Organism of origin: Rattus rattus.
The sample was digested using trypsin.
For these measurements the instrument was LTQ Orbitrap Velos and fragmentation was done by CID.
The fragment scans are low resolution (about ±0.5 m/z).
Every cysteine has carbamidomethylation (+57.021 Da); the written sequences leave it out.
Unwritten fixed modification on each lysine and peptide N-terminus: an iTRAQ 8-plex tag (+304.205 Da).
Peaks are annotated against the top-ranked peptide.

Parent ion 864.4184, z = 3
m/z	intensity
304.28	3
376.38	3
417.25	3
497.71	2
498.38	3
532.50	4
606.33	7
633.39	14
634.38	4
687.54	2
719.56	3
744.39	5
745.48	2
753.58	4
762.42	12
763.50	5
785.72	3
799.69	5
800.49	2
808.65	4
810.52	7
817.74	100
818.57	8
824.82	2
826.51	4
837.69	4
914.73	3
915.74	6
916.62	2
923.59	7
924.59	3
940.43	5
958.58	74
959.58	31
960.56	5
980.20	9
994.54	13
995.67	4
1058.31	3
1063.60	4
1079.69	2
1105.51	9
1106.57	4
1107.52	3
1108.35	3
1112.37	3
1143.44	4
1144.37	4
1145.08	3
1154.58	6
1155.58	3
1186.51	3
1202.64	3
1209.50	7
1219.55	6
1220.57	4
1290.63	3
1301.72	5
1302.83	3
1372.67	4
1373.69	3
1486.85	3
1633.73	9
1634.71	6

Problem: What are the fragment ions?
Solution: 304.28 is y2, 417.25 is y3, 633.39 is y5, 762.42 is y6, 958.58 is y8, 1105.51 is y9, 1219.55 is y10, 1290.63 is y11, 719.56 is y12 2+, 606.33 is b3, 753.58 is b4, 810.52 is b5, 923.59 is b6, 994.54 is b7, 1154.58 is b8, 1301.72 is b9, 1372.67 is b10, 1486.85 is b11, 1633.73 is b12, 817.74 is b12 2+, 980.20 is b15 2+, 940.43 is y8-H2O, 634.38 is y5 13C, 763.50 is y6 13C, 924.59 is b6 13C, 959.58 is y8 13C, 995.67 is b7 13C, 1155.58 is b8 13C, 1220.57 is y10 13C, 1302.83 is b9 13C, 1373.69 is b10 13C, 1634.71 is b12 13C

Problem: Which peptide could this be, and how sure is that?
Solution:
1) GPFFGLACFANM(+15.99)PVESELER	99%